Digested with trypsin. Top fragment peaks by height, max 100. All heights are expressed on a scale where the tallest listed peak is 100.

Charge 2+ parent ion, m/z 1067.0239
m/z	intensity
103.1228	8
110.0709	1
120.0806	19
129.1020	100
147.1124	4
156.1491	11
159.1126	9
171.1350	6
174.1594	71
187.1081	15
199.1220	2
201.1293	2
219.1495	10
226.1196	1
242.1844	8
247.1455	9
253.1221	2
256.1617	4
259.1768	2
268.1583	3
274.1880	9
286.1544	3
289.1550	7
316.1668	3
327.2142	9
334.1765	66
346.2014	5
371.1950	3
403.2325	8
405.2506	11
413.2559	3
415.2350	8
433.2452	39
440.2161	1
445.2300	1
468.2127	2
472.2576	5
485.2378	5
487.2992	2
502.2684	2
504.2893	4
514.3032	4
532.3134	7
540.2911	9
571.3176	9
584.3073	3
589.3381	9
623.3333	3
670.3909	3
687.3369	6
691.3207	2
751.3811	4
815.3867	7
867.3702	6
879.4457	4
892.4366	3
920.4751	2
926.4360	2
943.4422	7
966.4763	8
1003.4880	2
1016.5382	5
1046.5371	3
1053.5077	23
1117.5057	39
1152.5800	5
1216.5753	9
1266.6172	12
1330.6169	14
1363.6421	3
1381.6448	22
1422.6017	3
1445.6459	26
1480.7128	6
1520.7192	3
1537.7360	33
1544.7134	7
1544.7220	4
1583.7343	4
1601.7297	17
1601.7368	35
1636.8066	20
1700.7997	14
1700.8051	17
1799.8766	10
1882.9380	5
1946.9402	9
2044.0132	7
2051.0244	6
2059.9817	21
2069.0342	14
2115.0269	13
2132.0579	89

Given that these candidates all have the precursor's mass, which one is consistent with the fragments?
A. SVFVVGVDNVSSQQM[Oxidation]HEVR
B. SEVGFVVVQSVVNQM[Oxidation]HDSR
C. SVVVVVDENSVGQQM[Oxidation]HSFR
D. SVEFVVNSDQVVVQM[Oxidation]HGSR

Option A: SVFVVGVDNVSSQQM[Oxidation]HEVR. The counts of b and y ions that match are 20 for A, 0 for B, 2 for C and 2 for D.

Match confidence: 0.99
Fragment ions:
b3 334.18
b4 433.25
y9 1117.51
y14 1601.74
y14-CH4SO 1537.74
y12 1445.65
y9-CH4SO 1053.51
y12-CH4SO 1381.64
y15-CH4SO 1636.81
immonium F 120.08
b2 187.11
y11 1330.62
y15 1700.80
y11-CH4SO 1266.62
a4 405.25
y16 1799.88
b6 589.34
y10 1216.58
y4 540.29
y17 1946.94
y2 274.19
a2 159.11
y8-CH4SO 966.48
y3 403.23
b4-H2O 415.24
y13 1544.71
y6 815.39
y7 943.44
b5 532.31
y13-CH4SO 1480.71
b10 1016.54
y17-CH4SO 1882.94
y10-CH4SO 1152.58
y6-CH4SO 751.38
b5-H2O 514.30
y14-H2O 1583.73
y7-CH4SO 879.45
b3-H2O 316.17
int. VGVD 371.20
b7-H2O 670.39
immonium H 110.07